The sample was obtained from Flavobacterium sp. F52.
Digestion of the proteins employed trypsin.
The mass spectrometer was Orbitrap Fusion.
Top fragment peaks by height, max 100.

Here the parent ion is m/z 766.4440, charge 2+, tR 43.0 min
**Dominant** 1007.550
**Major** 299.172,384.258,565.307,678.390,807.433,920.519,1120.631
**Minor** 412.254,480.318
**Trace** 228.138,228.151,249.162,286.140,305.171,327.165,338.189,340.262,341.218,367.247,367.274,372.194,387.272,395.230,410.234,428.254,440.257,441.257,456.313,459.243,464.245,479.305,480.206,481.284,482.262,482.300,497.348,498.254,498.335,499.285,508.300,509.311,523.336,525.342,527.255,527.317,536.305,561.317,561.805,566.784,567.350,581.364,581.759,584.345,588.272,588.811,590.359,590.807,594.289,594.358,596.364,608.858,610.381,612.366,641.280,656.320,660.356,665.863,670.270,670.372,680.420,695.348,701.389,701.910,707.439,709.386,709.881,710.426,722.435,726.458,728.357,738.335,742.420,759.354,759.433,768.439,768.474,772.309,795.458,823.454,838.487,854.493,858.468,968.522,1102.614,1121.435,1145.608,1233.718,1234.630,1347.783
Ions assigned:
b3 299.172
internal NLL 341.218
a4 384.258
b4-17 395.230
b4 412.254
b5 525.342
y5 565.307
b6-18 594.358
b6 612.366
y12-17^2 665.863
y6 678.390
y13-17^2 701.389
b7-18 707.439
y7 807.433
b8 854.493
y8 920.519
y9 1007.550
y10-18 1102.614
y10 1120.631
y11 1233.718
Match: IANLLSLEIGGIYR
Confidence in the match: secure, 99%
Chemical formula: C70H118N18O20 | Error: -2.3 ppm | Intensity explained: 65% | Bonds covered: 7 of 13 | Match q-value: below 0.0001 | Neutral mass: 1530.873 Da | Residues whose order the peaks leave open: I1-N3, G10-R14